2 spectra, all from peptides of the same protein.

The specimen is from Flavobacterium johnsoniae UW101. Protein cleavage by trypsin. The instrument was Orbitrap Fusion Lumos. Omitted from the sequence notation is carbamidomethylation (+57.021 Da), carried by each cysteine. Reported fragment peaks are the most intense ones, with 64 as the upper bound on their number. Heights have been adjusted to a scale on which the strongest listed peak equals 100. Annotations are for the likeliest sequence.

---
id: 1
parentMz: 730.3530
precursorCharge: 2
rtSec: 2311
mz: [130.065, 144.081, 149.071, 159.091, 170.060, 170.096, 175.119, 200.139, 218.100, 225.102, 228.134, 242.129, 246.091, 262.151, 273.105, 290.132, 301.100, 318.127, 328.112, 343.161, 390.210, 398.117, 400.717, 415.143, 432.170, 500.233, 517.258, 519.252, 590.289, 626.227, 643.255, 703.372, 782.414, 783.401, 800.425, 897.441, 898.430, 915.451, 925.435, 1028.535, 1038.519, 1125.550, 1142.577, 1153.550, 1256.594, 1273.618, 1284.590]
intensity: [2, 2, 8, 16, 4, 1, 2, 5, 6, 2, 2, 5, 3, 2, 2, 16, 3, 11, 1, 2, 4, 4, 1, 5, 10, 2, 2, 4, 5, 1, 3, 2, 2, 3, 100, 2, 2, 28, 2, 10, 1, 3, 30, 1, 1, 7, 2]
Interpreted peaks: y1 +R = 175.119, y2 +S = 262.151, y3 +Q = 390.210, y4 +E = 519.252, y5 +A = 590.289, y6 +L = 703.372, y7 +P = 800.425, y7^2+ = 400.717, y8 +D = 915.451, y9 +I = 1028.535, y10 +N = 1142.577, y11 +M = 1273.618, b2 +WM = 318.127, b3 +N = 432.170, y7-18 = 782.414, y7-17 = 783.401, y8-18 = 897.441, y8-17 = 898.430, y10-17 = 1125.550, y11-17 = 1256.594, b3-17 = 415.143, b5-17 = 643.255, a2 = 290.132, internal NI-28 = 200.139, internal NI = 228.134, internal MN = 246.091, internal NID = 343.161, immonium W = 159.091
Peptide: WMNIDPLAEQSR
Certainty: 99%

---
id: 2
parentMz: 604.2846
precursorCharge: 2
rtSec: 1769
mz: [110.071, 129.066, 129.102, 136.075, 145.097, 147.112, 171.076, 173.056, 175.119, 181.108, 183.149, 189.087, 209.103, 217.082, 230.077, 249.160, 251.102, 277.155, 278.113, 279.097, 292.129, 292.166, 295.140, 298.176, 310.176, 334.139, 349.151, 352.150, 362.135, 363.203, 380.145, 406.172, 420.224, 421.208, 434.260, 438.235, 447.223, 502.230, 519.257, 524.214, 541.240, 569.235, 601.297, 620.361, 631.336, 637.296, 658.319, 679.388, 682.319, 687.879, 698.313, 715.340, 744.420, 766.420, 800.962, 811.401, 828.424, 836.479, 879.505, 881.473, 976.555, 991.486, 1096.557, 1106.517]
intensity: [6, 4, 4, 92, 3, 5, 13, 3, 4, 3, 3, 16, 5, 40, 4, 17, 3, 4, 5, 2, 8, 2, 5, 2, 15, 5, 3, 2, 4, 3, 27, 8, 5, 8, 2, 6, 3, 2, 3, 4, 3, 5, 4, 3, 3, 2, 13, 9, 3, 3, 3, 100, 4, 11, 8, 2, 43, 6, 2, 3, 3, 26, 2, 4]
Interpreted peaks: y1 +K = 147.112, y2 +Y = 310.176, y3 +Q = 438.235, y4 +Y = 601.297, y5 +G = 658.319, y6 +G = 715.340, y7 +L = 828.424, y8 +Y = 991.486, y9 +D = 1106.517, b2 +TD = 217.082, b3 +Y = 380.145, y1-18 = 129.102, y2-18 = 292.166, y3-18 = 420.224, y3-17 = 421.208, y6-17 = 698.313, y7-17 = 811.401, b3-18 = 362.135, a2 = 189.087, a3 = 352.150, internal YL-28 = 249.160, internal DY-28 = 251.102, internal YL = 277.155, internal GGY = 278.113, internal DY = 279.097, internal YQ = 292.129, internal GYQ = 349.151, internal GGYQ = 406.172, immonium Y = 136.075
Peptide: TDYLGGYQYK
Certainty: 99%

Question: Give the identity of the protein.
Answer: YD repeat-containing protein (Fjoh_3729, A5FDH8).